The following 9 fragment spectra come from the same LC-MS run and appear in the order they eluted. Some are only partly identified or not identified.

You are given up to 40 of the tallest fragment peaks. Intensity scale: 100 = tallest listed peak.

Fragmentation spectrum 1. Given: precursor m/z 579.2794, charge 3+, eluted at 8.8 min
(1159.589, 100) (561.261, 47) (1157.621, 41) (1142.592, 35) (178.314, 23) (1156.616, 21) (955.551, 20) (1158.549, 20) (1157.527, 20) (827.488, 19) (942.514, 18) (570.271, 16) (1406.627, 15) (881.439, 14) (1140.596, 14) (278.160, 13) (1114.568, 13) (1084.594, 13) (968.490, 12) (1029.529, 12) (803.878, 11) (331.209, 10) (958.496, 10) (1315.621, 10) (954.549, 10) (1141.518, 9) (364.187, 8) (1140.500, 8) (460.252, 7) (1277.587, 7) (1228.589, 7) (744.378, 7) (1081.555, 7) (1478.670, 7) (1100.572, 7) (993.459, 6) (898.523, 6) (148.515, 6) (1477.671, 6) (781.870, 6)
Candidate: NKAEFHHSIM[Oxidation]SQYK - 0.99
Error: +0.9 ppm | Protein's organism: Homo sapiens
Labelled peaks: 1406.627 z11, 881.439 c7, 803.878 c13++, 331.209 c3, 1315.621 c11, 460.252 c4, 1277.587 z10, 1228.589 c10, 744.378 c6, 1081.555 c9, 1478.670 z12+H, 993.459 z8, 1477.671 z12

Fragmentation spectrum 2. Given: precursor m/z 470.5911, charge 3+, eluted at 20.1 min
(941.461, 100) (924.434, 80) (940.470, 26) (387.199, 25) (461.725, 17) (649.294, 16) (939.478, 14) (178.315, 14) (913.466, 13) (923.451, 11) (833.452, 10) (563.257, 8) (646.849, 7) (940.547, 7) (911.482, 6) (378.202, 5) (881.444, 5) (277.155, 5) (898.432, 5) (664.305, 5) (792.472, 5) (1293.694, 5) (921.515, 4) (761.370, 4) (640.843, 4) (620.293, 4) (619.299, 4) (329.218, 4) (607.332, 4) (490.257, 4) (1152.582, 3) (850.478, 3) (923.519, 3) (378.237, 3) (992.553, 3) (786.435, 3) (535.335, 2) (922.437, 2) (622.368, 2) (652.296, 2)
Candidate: TRFISLGEAC[Carbamidomethyl]KK - 0.90
Error: +1.3 ppm | Protein's organism: Homo sapiens
Labelled peaks: 646.849 z11++, 792.472 c7, 1293.694 z11+H, 921.515 c8, 640.843 c11++, 619.299 z5, 490.257 z4, 1152.582 c10, 992.553 c9, 535.335 c4, 622.368 c5

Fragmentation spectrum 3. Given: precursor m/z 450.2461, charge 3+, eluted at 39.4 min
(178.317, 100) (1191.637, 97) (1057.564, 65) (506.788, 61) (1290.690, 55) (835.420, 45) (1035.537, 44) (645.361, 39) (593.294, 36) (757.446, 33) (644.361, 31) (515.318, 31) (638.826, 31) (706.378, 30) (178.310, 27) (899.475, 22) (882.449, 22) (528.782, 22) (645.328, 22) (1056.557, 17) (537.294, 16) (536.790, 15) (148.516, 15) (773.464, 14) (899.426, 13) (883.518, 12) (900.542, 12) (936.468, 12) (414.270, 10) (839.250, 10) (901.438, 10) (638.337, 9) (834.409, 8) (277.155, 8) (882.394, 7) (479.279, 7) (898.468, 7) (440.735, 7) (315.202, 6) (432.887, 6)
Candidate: no peptide assigned

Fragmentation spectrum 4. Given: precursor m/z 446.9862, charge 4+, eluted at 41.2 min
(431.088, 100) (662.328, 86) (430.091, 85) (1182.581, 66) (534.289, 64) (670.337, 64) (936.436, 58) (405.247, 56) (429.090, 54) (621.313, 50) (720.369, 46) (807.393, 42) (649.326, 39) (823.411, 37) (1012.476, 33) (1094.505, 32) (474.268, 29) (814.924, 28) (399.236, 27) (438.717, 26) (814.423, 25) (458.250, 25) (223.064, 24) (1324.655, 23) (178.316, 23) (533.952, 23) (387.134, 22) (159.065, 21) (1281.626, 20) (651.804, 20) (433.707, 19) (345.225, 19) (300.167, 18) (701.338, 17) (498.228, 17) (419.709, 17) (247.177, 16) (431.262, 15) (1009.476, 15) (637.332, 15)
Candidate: ANPGDPQPHFSHVILR - 0.90
Error: +2.2 ppm | Protein's organism: Homo sapiens
Labelled peaks: 814.924 c15++ isotope, 814.423 c15++, 533.952 y14+++, 651.804 c12++, 300.167 c3, 701.338 c13++

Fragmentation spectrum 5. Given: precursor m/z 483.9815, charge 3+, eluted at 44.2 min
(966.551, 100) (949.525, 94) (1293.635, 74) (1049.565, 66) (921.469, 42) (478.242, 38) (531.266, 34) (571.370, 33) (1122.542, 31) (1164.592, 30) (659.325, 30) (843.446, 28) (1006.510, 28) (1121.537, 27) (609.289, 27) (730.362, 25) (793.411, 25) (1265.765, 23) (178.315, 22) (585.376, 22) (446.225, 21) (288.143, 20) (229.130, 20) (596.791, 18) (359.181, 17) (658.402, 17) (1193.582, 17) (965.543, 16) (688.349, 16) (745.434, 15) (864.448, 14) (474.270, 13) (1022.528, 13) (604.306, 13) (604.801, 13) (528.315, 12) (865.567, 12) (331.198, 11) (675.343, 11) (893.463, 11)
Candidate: not identified

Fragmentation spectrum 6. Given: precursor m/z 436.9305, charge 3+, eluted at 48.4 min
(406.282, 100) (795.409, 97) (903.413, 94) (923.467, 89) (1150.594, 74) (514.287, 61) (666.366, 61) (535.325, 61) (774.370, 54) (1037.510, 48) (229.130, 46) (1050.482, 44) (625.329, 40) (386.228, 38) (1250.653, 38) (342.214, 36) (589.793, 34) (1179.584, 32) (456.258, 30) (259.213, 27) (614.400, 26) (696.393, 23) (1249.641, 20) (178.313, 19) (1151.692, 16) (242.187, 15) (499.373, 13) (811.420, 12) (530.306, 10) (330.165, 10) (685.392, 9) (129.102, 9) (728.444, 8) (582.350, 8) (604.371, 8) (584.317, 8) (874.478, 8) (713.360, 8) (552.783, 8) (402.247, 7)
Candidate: IVLRDNVPNLR - 0.90
Error: +1.8 ppm | Protein's organism: Homo sapiens
Labelled peaks: 386.228 z3, 614.400 c5, 696.393 z6, 1151.692 c10, 499.373 c4, 811.420 z7, 728.444 c6, 582.350 z5, 402.247 y3

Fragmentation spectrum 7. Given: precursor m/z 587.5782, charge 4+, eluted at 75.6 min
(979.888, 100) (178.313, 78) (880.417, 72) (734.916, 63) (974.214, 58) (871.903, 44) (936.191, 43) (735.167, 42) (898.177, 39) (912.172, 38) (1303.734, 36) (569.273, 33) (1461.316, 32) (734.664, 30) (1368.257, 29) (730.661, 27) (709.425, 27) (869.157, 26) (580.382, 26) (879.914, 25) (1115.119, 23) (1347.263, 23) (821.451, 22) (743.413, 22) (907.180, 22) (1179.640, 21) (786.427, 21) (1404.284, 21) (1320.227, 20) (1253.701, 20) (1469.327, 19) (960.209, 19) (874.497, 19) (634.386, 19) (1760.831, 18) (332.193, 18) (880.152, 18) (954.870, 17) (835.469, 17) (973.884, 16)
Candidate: LPRPLPAVPGELTEATPNRYR - 0.60
Labelled peaks: none made

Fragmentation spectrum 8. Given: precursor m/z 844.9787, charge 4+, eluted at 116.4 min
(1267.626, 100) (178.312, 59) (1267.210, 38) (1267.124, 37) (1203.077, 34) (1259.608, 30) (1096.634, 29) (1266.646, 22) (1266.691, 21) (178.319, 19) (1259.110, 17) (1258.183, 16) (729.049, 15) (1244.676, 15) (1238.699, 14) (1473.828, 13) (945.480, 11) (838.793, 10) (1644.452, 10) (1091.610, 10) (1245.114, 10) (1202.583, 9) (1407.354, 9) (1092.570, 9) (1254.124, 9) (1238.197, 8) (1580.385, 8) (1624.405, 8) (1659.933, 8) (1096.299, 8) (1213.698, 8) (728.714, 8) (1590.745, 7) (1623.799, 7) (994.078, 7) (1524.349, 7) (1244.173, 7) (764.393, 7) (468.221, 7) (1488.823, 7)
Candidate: no confident match

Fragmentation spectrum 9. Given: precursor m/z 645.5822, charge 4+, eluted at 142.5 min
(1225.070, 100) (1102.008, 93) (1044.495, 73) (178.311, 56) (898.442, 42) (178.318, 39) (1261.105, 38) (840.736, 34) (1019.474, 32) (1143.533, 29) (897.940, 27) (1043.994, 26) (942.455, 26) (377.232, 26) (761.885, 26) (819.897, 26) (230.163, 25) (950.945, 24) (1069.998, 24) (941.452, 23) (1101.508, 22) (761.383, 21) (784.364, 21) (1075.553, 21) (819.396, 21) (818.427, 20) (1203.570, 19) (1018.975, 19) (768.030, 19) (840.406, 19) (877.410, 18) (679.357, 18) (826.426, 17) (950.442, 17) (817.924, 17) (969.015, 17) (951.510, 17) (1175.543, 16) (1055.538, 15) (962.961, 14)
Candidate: no reliable match

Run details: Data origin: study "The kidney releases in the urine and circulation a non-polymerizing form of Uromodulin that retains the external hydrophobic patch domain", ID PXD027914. Sample organism: Homo sapiens. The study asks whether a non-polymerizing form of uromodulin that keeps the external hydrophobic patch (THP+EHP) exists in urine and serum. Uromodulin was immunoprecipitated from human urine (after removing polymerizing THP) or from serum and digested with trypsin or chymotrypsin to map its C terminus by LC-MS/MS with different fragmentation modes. Sample conditions: method: Orbitrap Fusion Lumos, trypsin digest, EThcD. The protein sample was treated with trypsin for digestion. The experiment used EThcD for fragmentation.